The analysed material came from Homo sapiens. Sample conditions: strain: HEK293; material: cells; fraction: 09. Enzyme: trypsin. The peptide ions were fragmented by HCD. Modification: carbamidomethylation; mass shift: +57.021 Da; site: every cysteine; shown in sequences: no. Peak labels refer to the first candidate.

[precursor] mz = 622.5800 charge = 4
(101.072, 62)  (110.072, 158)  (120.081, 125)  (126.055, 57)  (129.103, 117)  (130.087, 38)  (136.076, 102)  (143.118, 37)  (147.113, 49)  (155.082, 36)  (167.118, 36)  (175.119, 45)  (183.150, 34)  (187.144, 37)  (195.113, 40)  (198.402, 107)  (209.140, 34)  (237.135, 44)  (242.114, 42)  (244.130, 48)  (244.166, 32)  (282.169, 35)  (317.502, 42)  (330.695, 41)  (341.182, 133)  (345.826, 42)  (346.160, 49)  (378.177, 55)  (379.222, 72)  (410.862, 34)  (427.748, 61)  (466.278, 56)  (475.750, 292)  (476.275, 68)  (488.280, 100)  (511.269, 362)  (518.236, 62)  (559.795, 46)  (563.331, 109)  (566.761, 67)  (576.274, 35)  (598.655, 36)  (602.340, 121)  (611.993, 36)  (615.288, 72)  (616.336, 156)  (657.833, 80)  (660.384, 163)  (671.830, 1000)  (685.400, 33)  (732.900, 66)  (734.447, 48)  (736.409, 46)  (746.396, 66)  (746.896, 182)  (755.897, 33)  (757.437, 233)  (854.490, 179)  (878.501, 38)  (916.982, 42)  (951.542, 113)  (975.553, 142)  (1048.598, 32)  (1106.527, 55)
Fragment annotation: 175.119 (y_1 +R) | 466.278 (y_4 +PPP) | 563.331 (y_5 +P) | 282.169 (y_5(2+)) | 660.384 (y_6 +P) | 330.695 (y_6(2+)) | 757.437 (y_7 +P) | 379.222 (y_7(2+)) | 854.490 (y_8 +P) | 427.748 (y_8(2+)) | 951.542 (y_9 +P) | 476.275 (y_9(2+)) | 1048.598 (y_10 +P) | 237.135 (b_2 +HV) | 518.236 (b_8(2+)) | 345.826 (b_8(3+)) | 566.761 (b_9(2+) +P) | 378.177 (b_9(3+)) | 615.288 (b_10(2+) +P) | 671.830 (b_11(2+) +L) | 209.140 (a_2) | 167.118 (internal-PP-28) | 195.113 (internal-PP) | 101.072 (immonium Q) | 110.072 (immonium H) | 346.160 (b_8(3+) 13C)
Best candidate: HVCQCRPPPPLPPPPPPPPPPR
Certainty: 0.99
Other possibilities: none
Molecular formula: C114H175N33O26S2 | Calculated monoisotopic mass: 2486.2827 Da | Precursor mass error: +3.3 ppm | Bonds covered: 13 of 21 | Protein match: Proline-rich membrane anchor 1 (PRIMA1, Q86XR5) | Residues: 50-71 | Organism: Homo sapiens | Precursor neutral mass: 2486.291 Da